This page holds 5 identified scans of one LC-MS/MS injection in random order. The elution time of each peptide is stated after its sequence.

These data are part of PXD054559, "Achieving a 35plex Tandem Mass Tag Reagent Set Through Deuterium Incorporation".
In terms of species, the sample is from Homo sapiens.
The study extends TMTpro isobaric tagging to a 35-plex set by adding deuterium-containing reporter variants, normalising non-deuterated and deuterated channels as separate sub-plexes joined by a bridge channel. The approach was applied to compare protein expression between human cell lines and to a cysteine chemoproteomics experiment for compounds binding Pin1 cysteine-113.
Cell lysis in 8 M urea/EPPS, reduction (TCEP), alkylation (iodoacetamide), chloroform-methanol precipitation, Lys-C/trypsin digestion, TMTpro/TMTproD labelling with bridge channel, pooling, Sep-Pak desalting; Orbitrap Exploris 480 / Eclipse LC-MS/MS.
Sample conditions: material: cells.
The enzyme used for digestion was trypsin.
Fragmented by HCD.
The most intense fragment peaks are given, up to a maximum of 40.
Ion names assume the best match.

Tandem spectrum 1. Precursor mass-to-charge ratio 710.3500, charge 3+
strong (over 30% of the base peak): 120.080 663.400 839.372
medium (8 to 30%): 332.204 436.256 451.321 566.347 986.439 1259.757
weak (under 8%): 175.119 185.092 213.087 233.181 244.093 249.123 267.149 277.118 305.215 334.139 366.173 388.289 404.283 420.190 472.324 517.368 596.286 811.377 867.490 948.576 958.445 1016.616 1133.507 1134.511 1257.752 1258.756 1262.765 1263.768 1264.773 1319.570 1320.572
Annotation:
m/z 451.321: y1
m/z 566.347: y2
m/z 663.400: y3
m/z 332.204: y3²⁺
m/z 867.490: y5
m/z 436.256: b1
m/z 596.286: b2
m/z 839.372: b4
m/z 986.439: b5
m/z 1133.507: b6
m/z 1319.570: b8
m/z 811.377: a4
m/z 958.445: a5
m/z 185.092: int PD-CO
m/z 213.087: int PD
m/z 244.093: int NE
m/z 249.123: int EF-CO
m/z 277.118: int EF
m/z 334.139: int FEG
m/z 120.080: immonium F
m/z 305.215: whole tag
m/z 1320.572: b8+i
Peptide candidates:
1) [+304.2071]-MC[+57.0215]NEFFEGFPDK[+304.2071]: 0.99
Recorded at 78.2 min

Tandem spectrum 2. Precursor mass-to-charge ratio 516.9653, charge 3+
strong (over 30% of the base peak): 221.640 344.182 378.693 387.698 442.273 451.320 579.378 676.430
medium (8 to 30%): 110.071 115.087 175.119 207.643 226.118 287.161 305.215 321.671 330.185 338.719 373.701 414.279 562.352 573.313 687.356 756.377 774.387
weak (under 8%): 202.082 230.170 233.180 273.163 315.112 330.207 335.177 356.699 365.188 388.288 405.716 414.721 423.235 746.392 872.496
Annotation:
m/z 451.320: y1
m/z 579.378: y2
m/z 676.430: y3
m/z 338.719: y3²⁺
m/z 442.273: b1
m/z 221.640: b1²⁺
m/z 573.313: b2
m/z 287.161: b2²⁺
m/z 687.356: b3
m/z 344.182: b3²⁺
m/z 774.387: b4
m/z 387.698: b4²⁺
m/z 562.352: y2-NH3
m/z 330.207: y3-NH3²⁺
m/z 335.177: b3-H2O²⁺
m/z 756.377: b4-H2O
m/z 378.693: b4-H2O²⁺
m/z 414.279: a1
m/z 746.392: a4
m/z 202.082: int NS
m/z 226.118: int PQ
m/z 110.071: immonium H
m/z 305.215: whole tag
Peptide candidates:
1) [+304.2071]-HMNSVPQK[+304.2071]: 0.99
Recorded at 16.3 min

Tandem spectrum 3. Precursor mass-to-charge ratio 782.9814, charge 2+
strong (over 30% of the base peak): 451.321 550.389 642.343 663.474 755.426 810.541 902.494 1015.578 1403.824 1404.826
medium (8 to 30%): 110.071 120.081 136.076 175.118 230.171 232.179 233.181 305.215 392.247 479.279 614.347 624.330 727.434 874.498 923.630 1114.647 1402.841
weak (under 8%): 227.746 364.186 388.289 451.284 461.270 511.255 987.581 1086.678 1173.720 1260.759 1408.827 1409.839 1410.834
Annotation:
m/z 451.321: y1
m/z 550.389: y2
m/z 663.474: y3
m/z 810.541: y4
m/z 923.630: y5
m/z 1173.720: y7
m/z 392.247: b1
m/z 479.279: b2
m/z 642.343: b3
m/z 755.426: b4
m/z 902.494: b5
m/z 1015.578: b6
m/z 1114.647: b7
m/z 461.270: b2-H2O
m/z 624.330: b3-H2O
m/z 451.284: a2
m/z 614.347: a3
m/z 727.434: a4
m/z 874.498: a5
m/z 987.581: a6
m/z 364.186: int SYL
m/z 511.255: int SYLF
m/z 120.081: immonium F
m/z 136.076: immonium Y
m/z 305.215: whole tag
Peptide candidates:
1) [+304.2071]-SSYLFIVK[+304.2071]: 0.99
Recorded at 72.9 min

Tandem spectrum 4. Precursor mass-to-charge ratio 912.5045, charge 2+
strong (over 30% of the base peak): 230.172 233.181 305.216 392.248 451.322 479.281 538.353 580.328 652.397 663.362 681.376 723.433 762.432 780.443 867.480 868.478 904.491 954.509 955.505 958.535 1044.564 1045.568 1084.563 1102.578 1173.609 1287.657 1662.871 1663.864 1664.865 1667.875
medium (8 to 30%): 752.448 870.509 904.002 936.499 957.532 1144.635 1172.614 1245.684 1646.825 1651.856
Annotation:
m/z 451.322: y1
m/z 538.353: y2
m/z 652.397: y3
m/z 723.433: y4
m/z 870.509: y5
m/z 957.532: y6
m/z 1044.564: y7
m/z 392.248: b1
m/z 479.281: b2
m/z 580.328: b3
m/z 681.376: b4
m/z 780.443: b5
m/z 867.480: b6
m/z 954.509: b7
m/z 1172.614: b9
m/z 663.362: b4-H2O
m/z 762.432: b5-H2O
m/z 936.499: b7-H2O
m/z 752.448: a5
m/z 904.002: parent-NH3²⁺
m/z 305.216: whole tag
m/z 955.505: b7+i
Peptide candidates:
1) [+304.2071]-SSTTVSSFANSK[+304.2071]: 0.99
Recorded at 30.6 min

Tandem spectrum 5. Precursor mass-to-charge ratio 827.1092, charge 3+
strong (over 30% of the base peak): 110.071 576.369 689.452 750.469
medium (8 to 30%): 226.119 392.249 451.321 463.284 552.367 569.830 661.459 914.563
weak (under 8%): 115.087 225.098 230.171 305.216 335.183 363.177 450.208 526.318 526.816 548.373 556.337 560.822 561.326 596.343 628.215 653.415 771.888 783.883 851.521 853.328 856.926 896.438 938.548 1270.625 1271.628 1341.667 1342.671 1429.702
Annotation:
m/z 451.321: y1
m/z 552.367: y2
m/z 653.415: y3
m/z 750.469: y4
m/z 851.521: y5
m/z 938.548: y6
m/z 1270.625: y9
m/z 1341.667: y10
m/z 392.249: b1
m/z 463.284: b2
m/z 576.369: b3
m/z 689.452: b4
m/z 914.563: b6
m/z 526.318: b7²⁺
m/z 569.830: b8²⁺
m/z 560.822: b8-H2O²⁺
m/z 596.343: b9-H2O²⁺
m/z 548.373: a3
m/z 661.459: a4
m/z 225.098: int HS
m/z 226.119: int PQ
m/z 363.177: int PQH
m/z 450.208: int PQHS
m/z 110.071: immonium H
m/z 305.216: whole tag
m/z 526.816: b7²⁺+i
m/z 561.326: b8-H2O²⁺+i
m/z 1271.628: y9+i
m/z 1342.671: y10+i
Peptide candidates:
1) [+304.2071]-SALIPQHSAGC[+57.0215]DSTPTTK[+304.2071]: 0.99
Recorded at 29.6 min